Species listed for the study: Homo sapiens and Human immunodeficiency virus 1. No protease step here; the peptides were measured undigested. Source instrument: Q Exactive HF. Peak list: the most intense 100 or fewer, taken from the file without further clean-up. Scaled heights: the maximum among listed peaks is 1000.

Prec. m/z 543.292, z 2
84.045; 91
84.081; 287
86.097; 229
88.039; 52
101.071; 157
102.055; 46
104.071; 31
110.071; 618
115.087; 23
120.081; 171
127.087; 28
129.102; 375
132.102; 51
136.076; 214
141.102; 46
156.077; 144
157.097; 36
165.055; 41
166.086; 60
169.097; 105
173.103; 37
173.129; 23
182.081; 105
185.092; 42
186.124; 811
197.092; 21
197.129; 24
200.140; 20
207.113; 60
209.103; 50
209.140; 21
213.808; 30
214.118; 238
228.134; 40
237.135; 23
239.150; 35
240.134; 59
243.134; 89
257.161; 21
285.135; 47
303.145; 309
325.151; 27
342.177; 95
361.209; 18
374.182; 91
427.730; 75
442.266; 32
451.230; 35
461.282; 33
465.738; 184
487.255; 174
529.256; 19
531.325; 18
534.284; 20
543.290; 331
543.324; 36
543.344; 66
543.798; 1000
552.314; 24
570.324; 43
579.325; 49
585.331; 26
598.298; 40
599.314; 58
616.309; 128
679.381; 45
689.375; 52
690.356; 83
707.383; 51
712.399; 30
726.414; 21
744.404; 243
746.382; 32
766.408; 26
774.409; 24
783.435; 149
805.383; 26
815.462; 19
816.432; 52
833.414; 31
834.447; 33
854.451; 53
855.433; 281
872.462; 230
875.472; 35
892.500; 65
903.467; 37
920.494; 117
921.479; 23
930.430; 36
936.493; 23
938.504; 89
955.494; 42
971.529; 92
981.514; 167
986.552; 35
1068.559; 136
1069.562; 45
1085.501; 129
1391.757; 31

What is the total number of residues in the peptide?
Residue count: 9.

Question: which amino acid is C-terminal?
The residue is phenylalanine (F).

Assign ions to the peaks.
166.086 [y(1) +F]; 303.145 [y(2) +H]; 374.182 [y(3) +A]; 616.309 [y(5) +EL]; 744.404 [y(6) +K]; 872.462 [y(7) +Q]; 971.529 [y(8) +V]; 214.118 [b(2) +NV]; 342.177 [b(3) +Q]; 599.314 [b(5) +KE]; 712.399 [b(6) +L]; 783.435 [b(7) +A]; 920.494 [b(8) +H]; 285.135 [y(2)-18]; 598.298 [y(5)-18]; 854.451 [y(7)-18]; 855.433 [y(7)-17]; 427.730 [y(7)-18^2+]; 197.092 [b(2)-17]; 325.151 [b(3)-17]; 766.408 [b(7)-17]; 903.467 [b(8)-17]; 186.124 [a(2)]; 892.500 [a(8)]; 534.284 [p-18^2+]; 543.290 [p^2+]; 200.140 [internal VQ-28]; 209.103 [internal AH]; 228.134 [internal VQ]; 243.134 [internal EL]; 257.161 [internal QK]; 442.266 [internal KELA]; 451.230 [internal ELAH]; 84.045 [imm(E-18)]; 84.081 [imm(K-17)]; 86.097 [imm(L/I)]; 101.071 [imm(Q)]; 102.055 [imm(E)]; 110.071 [imm(H)]; 120.081 [imm(F)]

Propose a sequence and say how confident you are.
NVQKELAHF, almost certain, 99%

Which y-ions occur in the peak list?
y1, y2, y3, y5, y6, y7 and y8.